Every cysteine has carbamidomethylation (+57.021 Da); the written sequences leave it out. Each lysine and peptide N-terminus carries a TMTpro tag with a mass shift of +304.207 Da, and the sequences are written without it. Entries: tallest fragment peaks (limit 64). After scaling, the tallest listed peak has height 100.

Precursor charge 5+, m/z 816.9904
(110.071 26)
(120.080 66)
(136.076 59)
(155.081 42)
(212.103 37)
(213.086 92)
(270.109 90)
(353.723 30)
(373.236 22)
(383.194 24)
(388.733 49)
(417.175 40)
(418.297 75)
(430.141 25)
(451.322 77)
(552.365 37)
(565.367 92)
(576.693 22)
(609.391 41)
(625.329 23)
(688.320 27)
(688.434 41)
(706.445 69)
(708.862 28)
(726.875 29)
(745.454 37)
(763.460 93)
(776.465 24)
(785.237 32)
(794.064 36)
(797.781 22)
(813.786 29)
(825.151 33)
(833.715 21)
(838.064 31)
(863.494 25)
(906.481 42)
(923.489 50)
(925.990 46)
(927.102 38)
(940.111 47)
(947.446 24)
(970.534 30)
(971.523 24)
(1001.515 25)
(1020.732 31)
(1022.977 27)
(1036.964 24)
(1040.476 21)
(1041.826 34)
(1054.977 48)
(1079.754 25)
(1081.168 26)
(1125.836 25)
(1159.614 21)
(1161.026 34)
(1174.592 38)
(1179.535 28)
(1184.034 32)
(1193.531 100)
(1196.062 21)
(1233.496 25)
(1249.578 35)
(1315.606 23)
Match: LFPNSLDQTDM[+15.9949]HGDSEYNIMFGPDICGPGTK - 80%; or LFPNSLDQTDMHGDSEYNIM[+15.9949]FGPDICGPGTK - 10%
Source protein: Calreticulin (CALR, P27797)
Fragment annotation, taking the likeliest candidate:
110.071  immonium H
120.080  immonium F
136.076  immonium Y
155.081  internal GP
212.103  internal PN
213.086  internal PD
270.109  internal GPD
353.723  y(4)^2
373.236  y(5)-18^2
383.194  internal GPDI
417.175  internal FGPD
418.297  b(1)
451.322  y(1)
552.365  y(2)
565.367  b(2)
609.391  y(3)
688.434  y(4)-18
706.445  y(4)
726.875  y(11)^2
745.454  y(5)-18
763.460  y(5)
776.465  b(4)
833.715  y(20)^3
863.494  b(5)
906.481  y(6)-17
923.489  y(6)
1184.034  b(18)-18^2
1249.578  b(19)^2

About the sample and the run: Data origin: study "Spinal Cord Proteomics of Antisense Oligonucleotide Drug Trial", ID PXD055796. The biological source of the sample is Homo sapiens. Post-mortem spinal cord tissue from C9orf72 ALS patients treated with the antisense oligonucleotide BIIB078, untreated C9orf72 ALS cases and controls was profiled by global proteomics to assess target engagement and proteome changes. Samples were TMT-multiplexed in two batches, each fractionated offline by high-pH reversed-phase chromatography. Sample conditions: run type: fraction series; material: spinal cord tissue; extract: high-pH reversed-phase peptide fraction; fraction: 86. Proteins were proteolysed with trypsin. Peptides were fragmented with HCD and the spectra were recorded on Orbitrap Astral.